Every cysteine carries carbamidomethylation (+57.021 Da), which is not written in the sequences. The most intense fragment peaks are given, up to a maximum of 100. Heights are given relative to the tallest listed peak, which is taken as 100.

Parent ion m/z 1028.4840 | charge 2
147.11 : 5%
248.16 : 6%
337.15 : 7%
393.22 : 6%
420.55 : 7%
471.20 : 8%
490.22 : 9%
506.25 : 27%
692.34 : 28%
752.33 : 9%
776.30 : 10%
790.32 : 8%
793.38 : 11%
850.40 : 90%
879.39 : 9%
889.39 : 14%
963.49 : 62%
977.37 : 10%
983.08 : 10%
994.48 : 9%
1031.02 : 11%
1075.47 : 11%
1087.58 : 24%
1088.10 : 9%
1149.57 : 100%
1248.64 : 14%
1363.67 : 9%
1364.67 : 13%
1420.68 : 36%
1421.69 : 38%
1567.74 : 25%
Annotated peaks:
* 147.11 = y1 +K
* 248.16 = y2 +T
* 506.25 = y5 +NGS
* 692.34 = y6 +W
* 793.38 = y7 +T
* 850.40 = y8 +G
* 963.49 = y9 +L
* 1149.57 = y10 +W
* 1248.64 = y11 +V
* 1363.67 = y12 +D
* 1420.68 = y13 +G
* 1567.74 = y14 +F
* 471.20 = b5-H2O
* 790.32 = b8-H2O
* 889.39 = b9-H2O
* 1075.47 = b10-H2O
* 1364.67 = y12 13C
* 1421.69 = y13 13C
Best hit: LGTGCFGDVWLGTWNGSTK - 99%
Precursor mass error: +0.7 ppm
Cleavages seen: 12 of 18
Protein match: Tyrosine-protein kinase Fgr (FGR, P09769)
Position in protein: 269-287
Protein's organism: Homo sapiens
Order taken from the database: L1-C5, N15-S17

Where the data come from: Taxon: Homo sapiens. Digested with trypsin. MS2 fragmentation method: HCD.